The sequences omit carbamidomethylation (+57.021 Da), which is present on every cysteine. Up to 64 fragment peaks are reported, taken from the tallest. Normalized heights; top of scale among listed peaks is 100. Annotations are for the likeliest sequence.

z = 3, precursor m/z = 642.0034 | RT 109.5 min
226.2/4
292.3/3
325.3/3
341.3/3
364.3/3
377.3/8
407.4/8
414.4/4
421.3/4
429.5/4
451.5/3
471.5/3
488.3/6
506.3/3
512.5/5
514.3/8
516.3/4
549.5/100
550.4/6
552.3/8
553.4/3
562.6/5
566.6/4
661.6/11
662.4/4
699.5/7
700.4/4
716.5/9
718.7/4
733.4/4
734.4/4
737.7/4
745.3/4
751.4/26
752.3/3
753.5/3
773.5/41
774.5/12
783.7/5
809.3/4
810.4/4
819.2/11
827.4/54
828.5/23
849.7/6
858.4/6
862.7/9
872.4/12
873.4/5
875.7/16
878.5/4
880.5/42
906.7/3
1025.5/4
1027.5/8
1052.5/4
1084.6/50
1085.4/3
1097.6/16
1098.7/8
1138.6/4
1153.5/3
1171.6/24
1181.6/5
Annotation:
  226.2 b4^2
  341.3 y3-H2O
  488.3 y4
  549.5 y10^2
  552.3 b5
  553.4 b5 M+1
  661.6 b12^2
  716.5 y6
  773.5 y7
  774.5 y7 M+1
  819.2 b15^2
  827.4 b7
  828.5 b7 M+1
  872.4 y8
  873.4 y8 M+1
  875.7 b16^2
  1052.5 b9
  1097.6 y10
  1098.7 y10 M+1
Interpretation: HALETFQPQVGLDEALR
Match probability: 0.99
Modifications: none; Chemical formula: C85H134N24O27; Theoretical neutral mass: 1922.9850 Da; Share of listed intensity explained: 52%; Bonds covered: 10 of 16; Neutral mass: 1922.988 Da; Order taken from the database: H1-E4, F6-Q7, P8-Q9, E14-A15

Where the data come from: Experimental condition: organism: Bdellovibrio bacteriovorus; material: cells; extract: sucrose gradient top fraction (soluble cytosolic proteins); method: LTQ Orbitrap Velos, CID, 120 min stepped gradient. Digestion: trypsin. Fragmentation used: CID. MS2 resolution: low (0.5 m/z tolerance).